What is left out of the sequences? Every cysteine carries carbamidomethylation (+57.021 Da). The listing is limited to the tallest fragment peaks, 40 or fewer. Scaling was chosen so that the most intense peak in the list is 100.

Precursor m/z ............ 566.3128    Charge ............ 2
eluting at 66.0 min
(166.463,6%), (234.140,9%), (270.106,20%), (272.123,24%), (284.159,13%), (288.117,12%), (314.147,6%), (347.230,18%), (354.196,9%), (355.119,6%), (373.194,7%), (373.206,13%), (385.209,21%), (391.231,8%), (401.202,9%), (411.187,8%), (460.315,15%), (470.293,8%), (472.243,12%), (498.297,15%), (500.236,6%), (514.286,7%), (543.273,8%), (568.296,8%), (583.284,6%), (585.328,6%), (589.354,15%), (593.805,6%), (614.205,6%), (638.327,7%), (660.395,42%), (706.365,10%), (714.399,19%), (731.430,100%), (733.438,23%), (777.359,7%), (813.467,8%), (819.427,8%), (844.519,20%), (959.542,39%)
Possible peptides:
- ATDIAAELISK	firm
Mods: none | Elemental formula: C49H86N12O18 | Calculated mass: 1130.6183 Da | Matched intensity: 66% | Cleavages seen: 7 of 10
Marked peaks:
(166.463,6%) "unassigned", (234.140,9%) "unassigned", (270.106,20%) "b3-18", (272.123,24%) "AAE internal", (284.159,13%) "unassigned", (288.117,12%) "b3", (314.147,6%) "unassigned", (347.230,18%) "y3", (354.196,9%) "unassigned", (355.119,6%) "unassigned", (373.194,7%) "unassigned", (373.206,13%) "a4", (385.209,21%) "IAAE internal", (391.231,8%) "unassigned", (401.202,9%) "b4", (411.187,8%) "unassigned", (460.315,15%) "y4", (470.293,8%) "unassigned", (472.243,12%) "b5", (498.297,15%) "unassigned", (500.236,6%) "unassigned", (514.286,7%) "unassigned", (543.273,8%) "b6", (568.296,8%) "unassigned", (583.284,6%) "unassigned", (585.328,6%) "unassigned", (589.354,15%) "y5", (593.805,6%) "unassigned", (614.205,6%) "unassigned", (638.327,7%) "unassigned", (660.395,42%) "y6", (706.365,10%) "unassigned", (714.399,19%) "y7-17", (731.430,100%) "y7", (733.438,23%) "unassigned", (777.359,7%) "unassigned", (813.467,8%) "unassigned", (819.427,8%) "unassigned", (844.519,20%) "y8", (959.542,39%) "y9"

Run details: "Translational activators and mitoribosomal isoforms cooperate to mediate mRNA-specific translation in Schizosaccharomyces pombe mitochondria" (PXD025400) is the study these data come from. Sample organism: Schizosaccharomyces pombe 927. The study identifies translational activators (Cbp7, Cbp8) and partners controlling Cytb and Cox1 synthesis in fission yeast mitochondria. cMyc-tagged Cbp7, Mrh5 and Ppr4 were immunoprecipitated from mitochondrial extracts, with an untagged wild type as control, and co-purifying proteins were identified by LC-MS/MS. Sample details: material: mitochondria; extract: anti-cMyc immunoprecipitate. Enzymatic digestion was performed using trypsin. Note that the instrument was timsTOF Pro.